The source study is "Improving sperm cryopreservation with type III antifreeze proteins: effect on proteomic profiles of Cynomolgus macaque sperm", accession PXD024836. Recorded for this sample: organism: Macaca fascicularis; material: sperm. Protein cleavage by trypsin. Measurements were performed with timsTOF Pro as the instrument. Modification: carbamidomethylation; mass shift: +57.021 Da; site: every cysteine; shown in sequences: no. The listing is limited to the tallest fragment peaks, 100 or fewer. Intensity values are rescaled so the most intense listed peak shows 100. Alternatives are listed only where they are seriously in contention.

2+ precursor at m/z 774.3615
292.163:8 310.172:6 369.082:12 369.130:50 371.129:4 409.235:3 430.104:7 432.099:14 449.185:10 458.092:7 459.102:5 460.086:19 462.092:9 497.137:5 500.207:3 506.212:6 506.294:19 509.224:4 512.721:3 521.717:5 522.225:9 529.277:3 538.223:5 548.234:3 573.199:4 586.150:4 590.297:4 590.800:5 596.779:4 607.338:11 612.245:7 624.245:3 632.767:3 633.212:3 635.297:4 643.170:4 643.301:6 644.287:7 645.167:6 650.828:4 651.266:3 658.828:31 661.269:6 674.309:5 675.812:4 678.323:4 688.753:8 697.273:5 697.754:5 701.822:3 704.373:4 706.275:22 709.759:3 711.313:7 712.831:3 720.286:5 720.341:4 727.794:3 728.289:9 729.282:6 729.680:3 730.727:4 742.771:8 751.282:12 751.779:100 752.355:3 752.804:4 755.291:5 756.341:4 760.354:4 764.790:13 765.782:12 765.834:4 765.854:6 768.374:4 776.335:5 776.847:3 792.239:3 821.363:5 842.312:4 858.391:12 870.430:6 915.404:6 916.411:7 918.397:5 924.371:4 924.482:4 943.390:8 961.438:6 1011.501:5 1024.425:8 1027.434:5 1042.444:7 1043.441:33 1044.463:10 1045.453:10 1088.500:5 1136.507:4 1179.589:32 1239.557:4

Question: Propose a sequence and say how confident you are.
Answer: CAHPASMSVTPVYK, 99%

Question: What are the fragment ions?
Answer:
m/z 369.13: b3
m/z 1179.59: y11
m/z 658.83: y12²⁺
m/z 506.29: y4
m/z 607.34: y5
m/z 292.16: y2-H2O
m/z 1024.43: b10-H2O
m/z 1042.44: b10
m/z 765.85: p-NH3²⁺
m/z 310.17: y2
m/z 1011.50: y9
m/z 590.80: y11²⁺ 13C
m/z 521.72: b10²⁺
m/z 755.29: b7
m/z 924.48: y8
m/z 590.30: y11²⁺
m/z 842.31: b8
m/z 512.72: b10-H2O²⁺
m/z 624.25: b6
m/z 409.24: y3

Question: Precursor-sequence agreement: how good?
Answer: Calc. m/z 774.3709, error -12.1 ppm.